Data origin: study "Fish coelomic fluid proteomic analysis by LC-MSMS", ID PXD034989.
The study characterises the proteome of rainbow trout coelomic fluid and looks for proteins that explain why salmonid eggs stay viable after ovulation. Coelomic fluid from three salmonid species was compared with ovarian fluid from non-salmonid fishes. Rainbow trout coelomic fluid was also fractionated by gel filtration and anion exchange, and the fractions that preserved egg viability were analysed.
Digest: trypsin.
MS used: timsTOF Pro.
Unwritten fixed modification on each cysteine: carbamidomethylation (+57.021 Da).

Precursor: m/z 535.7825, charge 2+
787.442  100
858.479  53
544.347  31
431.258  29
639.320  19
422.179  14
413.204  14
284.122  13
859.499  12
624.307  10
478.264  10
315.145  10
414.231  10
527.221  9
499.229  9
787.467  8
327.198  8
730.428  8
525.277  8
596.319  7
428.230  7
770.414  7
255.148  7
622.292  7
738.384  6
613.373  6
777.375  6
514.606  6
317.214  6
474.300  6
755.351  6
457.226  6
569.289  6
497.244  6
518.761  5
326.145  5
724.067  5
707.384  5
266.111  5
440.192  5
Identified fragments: 317.214 (y3+ +VAK), 431.258 (y4+ +N), 544.347 (y5+ +L), 730.428 (y6+ +W), 787.442 (y7+ +G), 858.479 (y8+ +A), 478.264 (y9++ +P), 284.122 (b3+ +DPA), 527.221 (b5+ +GW), 414.231 (y4-NH3+), 770.414 (y7-NH3+), 266.111 (b3-H2O+), 622.292 (b6-H2O+), 499.229 (a5+), 315.145 (AGW internal), 327.198 (LNV internal), 428.230 (AGWL internal), 525.277 (PAGWL internal), 639.320 (PAGWLN internal)
Best match: DPAGWLNVAK
Confidence in the match: 0.99
Molecular formula: C49H75N13O14
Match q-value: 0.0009
Measured neutral mass: 1069.550 Da
Residues the ladder does not order: V8-K10